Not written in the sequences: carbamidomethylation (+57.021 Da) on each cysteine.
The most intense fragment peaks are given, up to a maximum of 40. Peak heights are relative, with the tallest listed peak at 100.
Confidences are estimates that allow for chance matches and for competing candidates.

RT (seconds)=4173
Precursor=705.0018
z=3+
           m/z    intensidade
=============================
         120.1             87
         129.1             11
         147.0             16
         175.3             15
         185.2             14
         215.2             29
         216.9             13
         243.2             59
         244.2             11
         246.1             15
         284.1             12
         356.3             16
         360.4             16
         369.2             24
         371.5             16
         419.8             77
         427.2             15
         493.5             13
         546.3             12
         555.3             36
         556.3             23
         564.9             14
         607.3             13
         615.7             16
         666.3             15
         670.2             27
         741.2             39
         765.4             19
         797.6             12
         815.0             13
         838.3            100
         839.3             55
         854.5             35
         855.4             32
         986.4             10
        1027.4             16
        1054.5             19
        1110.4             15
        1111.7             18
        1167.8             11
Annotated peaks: 369.2: y3+, 185.2: y3++, 555.3: y4+, 670.2: y5+, 741.2: y6+, 838.3: y7+, 419.8: y7++, 666.3: b6+, 765.4: b7+, 1027.4: b9+, 564.9: b10++, 120.1: F immonium, 839.3: y7+ M+1
Sequence: ATLQHDVFDTFPADWHGR
Certainty: almost certain
Elemental formula: C96H133N27O28; Calculated mass: 2111.9813 Da; Mass error: +1.1 ppm; Explained intensity: 52%; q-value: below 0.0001

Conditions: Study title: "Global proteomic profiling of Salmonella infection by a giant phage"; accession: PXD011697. The sample analysed here came from Salmonella phage SPN3US. Protein digestion was performed with trypsin. The instrument was Orbitrap Fusion Lumos. MS2 resolution: low (0.5 m/z tolerance).